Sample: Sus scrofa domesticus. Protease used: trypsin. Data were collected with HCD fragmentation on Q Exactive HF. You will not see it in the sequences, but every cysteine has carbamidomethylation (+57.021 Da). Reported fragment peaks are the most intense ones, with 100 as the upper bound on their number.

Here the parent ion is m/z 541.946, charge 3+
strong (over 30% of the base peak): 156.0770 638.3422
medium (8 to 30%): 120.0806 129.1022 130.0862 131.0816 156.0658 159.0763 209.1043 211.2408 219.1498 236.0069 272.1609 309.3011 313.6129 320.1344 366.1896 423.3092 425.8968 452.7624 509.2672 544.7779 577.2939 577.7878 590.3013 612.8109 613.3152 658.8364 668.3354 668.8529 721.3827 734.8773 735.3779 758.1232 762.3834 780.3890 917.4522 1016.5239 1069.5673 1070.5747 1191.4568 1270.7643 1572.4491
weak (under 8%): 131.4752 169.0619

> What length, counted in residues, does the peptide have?
It contains 15 residues.

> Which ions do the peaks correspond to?
156.0770 = y1+, 366.1896 = y7++, 917.4522 = y8+, 1016.5239 = y9+, 577.2939 = y10++, 612.8109 = y11++, 159.0763 = b2+, 272.1609 = b3+, 734.8773 = b14++, 668.3354 = y12-NH3++, 590.3013 = b6-H2O+, 131.0816 = a2+, 613.3152 = y11++ 13C, 735.3779 = b14++ 13C

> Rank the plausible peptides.
TGLQAHVWRPGAGHH
P(correct): 99%
Competing matches: -

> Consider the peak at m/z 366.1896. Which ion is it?
At m/z 366.1896: y7++, corresponding to the last 7 residues (RPGAGHH), charge 2+.